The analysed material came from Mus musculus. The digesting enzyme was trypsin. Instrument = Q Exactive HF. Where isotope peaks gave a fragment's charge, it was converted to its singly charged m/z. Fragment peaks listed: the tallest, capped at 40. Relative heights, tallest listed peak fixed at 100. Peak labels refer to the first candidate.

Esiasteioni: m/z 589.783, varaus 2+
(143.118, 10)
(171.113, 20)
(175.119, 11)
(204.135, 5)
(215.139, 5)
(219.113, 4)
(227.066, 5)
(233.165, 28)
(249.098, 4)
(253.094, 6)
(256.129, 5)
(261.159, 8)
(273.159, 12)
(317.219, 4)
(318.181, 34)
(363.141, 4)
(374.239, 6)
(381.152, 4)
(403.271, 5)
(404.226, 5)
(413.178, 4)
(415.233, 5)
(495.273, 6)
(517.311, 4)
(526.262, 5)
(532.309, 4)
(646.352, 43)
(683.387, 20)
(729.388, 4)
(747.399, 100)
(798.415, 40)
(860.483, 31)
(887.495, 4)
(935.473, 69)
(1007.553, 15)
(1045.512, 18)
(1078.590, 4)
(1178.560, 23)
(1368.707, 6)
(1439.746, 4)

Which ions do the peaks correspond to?
y1+ = 175.119 | b2-NH3+ = 227.066 | b3-H2O+ = 363.141 | b3+ = 381.152 | y5+ = 683.387 | y6+ = 798.415 | y7+ = 935.473 | y8-H2O+ = 1045.512 | p+ = 1178.560

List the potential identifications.
DQHDTFFLR
Match probability: 99%